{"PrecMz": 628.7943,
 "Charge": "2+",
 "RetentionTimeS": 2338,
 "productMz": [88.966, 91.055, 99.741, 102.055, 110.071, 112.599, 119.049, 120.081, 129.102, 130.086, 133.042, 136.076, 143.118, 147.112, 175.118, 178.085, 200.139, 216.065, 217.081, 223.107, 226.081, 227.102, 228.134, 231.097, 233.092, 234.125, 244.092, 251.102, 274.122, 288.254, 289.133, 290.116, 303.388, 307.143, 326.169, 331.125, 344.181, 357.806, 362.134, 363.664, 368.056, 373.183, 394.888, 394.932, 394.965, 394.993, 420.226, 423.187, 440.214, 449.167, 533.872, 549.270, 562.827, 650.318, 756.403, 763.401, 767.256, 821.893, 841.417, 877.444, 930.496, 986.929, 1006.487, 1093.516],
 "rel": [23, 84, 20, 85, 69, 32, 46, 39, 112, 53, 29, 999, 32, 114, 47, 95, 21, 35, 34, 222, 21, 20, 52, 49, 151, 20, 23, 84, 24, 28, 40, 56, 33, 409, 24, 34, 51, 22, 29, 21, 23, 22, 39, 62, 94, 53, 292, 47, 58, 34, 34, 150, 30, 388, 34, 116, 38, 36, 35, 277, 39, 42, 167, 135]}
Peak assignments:
147.112,y1
307.143,y2
420.226,y3
549.270,y4
650.318,y5
763.401,y6
877.444,y7
1006.487,y8
1093.516,y9
251.102,b2
129.102,y1-18
130.086,y1-17
289.133,y2-18
290.116,y2-17
233.092,b2-18
362.134,b3-18
223.107,a2
200.139,int NL-28
217.081,int SE
226.081,int EN-18
228.134,int NL
231.097,int TE
244.092,int EN
274.122,int IC(cam)
326.169,int LTE-18
331.125,int SEN
344.181,int LTE
102.055,imm. E
133.042,imm. C(cam)
136.076,imm. Y
Proposed peptides:
- YSENLTEIC(cam)K: confident, 99%
Elemental formula: C53H85N13O20S
Calculated monoisotopic mass: 1255.5755 Da
Error: -1.1 ppm
Cleavages seen: 9 of 9
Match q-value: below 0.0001
Protein's organism: Schistosoma mansoni

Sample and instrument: The sample originates from Schistosoma mansoni. The proteins had been digested by trypsin. The data come from Q Exactive HF.